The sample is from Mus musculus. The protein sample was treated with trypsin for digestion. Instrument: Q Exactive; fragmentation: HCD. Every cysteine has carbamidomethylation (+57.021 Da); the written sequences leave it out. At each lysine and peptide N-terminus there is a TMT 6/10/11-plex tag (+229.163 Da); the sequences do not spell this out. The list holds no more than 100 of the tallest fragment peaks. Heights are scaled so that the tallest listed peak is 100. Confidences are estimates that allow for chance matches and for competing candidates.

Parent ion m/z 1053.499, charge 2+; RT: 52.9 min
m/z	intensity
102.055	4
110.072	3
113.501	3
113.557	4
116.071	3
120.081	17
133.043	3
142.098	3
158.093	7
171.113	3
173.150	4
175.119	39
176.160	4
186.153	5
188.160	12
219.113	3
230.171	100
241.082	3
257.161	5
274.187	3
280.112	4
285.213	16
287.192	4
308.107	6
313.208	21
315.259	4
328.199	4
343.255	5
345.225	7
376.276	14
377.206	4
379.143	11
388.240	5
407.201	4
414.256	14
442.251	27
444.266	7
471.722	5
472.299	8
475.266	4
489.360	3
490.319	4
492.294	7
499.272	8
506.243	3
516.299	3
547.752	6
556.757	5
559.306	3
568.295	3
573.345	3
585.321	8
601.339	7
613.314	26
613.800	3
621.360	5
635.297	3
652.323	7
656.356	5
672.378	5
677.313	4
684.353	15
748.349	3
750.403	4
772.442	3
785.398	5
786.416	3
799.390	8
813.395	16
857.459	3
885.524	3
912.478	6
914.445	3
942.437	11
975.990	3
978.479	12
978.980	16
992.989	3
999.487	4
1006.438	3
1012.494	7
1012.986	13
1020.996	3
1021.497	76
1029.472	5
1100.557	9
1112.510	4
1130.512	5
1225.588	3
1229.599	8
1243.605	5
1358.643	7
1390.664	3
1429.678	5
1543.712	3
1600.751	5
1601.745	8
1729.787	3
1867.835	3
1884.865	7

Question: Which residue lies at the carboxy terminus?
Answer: Residue: arginine (R).

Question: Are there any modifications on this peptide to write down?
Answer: Yes: oxidation on M1.

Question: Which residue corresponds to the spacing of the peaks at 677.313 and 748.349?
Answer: They sit 71.036 apart, and that matches alanine (A) (residue mass 71.037).

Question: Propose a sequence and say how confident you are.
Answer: M[+15.9949]EGNAEESTLFCFAVR
Est. probability: 99%

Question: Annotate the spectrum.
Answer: y1+ +R at 175.119; y2+ +V at 274.187; y3+ +A at 345.225; y4+ +F at 492.294; y5+ +C at 652.323; y6+ +F at 799.390; y7+ +L at 912.478; y9+ +ST at 1100.557; y10+ +E at 1229.599; y11+ +E at 1358.643; y12+ +A at 1429.678; y13+ +N at 1543.712; y14+ +G at 1600.751; y15+ +E at 1729.787; b1+ +M[+15.9949] at 377.206; b4+ +EGN at 677.313; b5+ +A at 748.349; b7+ +EE at 1006.438; y1-NH3+ at 158.093; y2-NH3+ at 257.161; y3-NH3+ at 328.199; y4-NH3+ at 475.266; y5-NH3+ at 635.297; b2-CH4SO+ at 442.251; b3-CH4SO+ at 499.272; b4-CH4SO+ at 613.314; b5-CH4SO+ at 684.353; b6-CH4SO+ at 813.395; b7-CH4SO+ at 942.437; b8-CH4SO+ at 1029.472; b9-CH4SO+ at 1130.512; b10-CH4SO+ at 1243.605; b11-CH4SO+ at 1390.664; prec-CH4SO++ at 1021.497; int CFA at 379.143; E immonium at 102.055; F immonium at 120.081; C(cam) immonium at 133.043; intact tag at 230.171; y14+ 13C at 1601.745

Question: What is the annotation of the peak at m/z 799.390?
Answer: The peak at m/z 799.390 is the ion y6+, which here means the last 6 residues (FCFAVR), charge 1+.

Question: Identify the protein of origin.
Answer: Clathrin heavy chain 1 (Cltc, Q68FD5), residues 206 to 221; the same sequence is also encoded elsewhere (other genes: 1).

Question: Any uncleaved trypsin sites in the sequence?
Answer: Zero missed sites.